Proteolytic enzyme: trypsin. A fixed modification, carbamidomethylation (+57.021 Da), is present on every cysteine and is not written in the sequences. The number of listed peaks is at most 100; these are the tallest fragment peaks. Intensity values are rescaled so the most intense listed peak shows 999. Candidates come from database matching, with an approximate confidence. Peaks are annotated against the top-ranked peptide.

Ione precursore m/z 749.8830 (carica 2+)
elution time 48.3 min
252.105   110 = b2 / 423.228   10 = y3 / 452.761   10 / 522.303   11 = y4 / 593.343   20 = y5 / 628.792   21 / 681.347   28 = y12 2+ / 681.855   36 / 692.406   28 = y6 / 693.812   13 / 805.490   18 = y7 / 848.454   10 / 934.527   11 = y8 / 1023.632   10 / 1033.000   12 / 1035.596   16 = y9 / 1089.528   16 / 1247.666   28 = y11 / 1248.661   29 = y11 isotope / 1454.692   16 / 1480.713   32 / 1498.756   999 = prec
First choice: HNPDTELVAVFTR 99%
Theoretical neutral mass: 1497.7576 Da
Mass error: -4.1 ppm
Bond coverage: 9 of 12
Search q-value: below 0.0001
Order taken from the database: P3-D4, F11-R13